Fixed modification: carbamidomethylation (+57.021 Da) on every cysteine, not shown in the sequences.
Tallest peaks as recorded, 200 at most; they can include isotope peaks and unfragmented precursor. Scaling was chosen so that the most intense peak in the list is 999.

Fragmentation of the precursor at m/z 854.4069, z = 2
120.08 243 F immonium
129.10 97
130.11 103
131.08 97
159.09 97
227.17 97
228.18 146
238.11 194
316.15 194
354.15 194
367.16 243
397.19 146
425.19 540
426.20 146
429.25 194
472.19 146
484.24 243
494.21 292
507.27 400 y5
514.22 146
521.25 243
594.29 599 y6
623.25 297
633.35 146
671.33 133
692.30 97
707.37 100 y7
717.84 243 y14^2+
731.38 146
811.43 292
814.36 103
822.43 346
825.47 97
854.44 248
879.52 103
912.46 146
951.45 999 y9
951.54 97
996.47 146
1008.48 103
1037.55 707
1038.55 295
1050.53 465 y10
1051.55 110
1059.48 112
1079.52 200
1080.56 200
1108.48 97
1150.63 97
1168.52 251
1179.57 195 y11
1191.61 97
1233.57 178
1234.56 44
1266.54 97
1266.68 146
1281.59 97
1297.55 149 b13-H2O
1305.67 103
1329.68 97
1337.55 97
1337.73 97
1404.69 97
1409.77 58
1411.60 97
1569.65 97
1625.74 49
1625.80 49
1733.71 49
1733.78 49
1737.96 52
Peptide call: CLPASEVEDISGGAFR
ID confidence: 0.90
Modified residues: only the fixed ones
Formula: C72H114N20O26S
Error: +3.4 ppm
Matched intensity: 26%
Bonds covered: 7 of 15

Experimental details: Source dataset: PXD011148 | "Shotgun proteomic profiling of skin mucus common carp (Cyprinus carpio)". Sample source (organism): Cyprinus carpio. Mucus solubilized in urea/thiourea/CHAPS lysis buffer, sonicated; 1D SDS-PAGE, silver staining, in-gel trypsin digestion; nano-LC on a 25 cm PepMap C18 column, TripleTOF 5600+ with IDA library runs and SWATH quantification. The sample: material: skin mucus; treatment: non-exposed control; group: non-exposed control. Digestion was done with trypsin. The spectra were recorded on TripleTOF 5600.